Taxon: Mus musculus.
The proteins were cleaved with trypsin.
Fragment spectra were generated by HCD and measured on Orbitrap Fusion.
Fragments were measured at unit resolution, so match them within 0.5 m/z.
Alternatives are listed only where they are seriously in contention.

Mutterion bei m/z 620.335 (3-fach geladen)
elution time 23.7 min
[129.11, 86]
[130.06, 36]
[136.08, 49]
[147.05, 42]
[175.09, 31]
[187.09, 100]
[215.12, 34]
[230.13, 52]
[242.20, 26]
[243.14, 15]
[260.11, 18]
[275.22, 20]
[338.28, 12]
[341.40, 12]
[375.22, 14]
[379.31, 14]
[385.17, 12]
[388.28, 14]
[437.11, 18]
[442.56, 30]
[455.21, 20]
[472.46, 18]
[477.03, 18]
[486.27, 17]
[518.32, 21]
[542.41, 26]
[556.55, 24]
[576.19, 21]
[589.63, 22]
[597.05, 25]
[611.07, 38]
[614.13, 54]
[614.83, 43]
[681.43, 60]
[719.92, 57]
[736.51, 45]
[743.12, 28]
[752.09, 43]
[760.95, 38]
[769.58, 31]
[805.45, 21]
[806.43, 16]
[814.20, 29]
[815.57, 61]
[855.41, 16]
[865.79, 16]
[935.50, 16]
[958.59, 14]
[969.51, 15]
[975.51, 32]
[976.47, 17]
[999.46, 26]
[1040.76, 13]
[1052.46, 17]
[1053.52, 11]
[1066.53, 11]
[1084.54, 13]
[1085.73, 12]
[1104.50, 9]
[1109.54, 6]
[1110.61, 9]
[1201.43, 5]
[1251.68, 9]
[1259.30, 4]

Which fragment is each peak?
129.11	y1-H2O+
147.05	y1+
230.13	b2+
275.22	y2+
388.28	y3+
486.27	b8++
736.51	b12++
815.57	y13++
975.51	y8+
976.47	y8+ iso1
1066.53	b9-H2O+
1084.54	b9+
1104.50	y9+
1251.68	y10+

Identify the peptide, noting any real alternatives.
{"TQIKHFESLEEELKK": 0.99}

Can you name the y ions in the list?
y1, y2, y3, y8, y9, y10 and y13.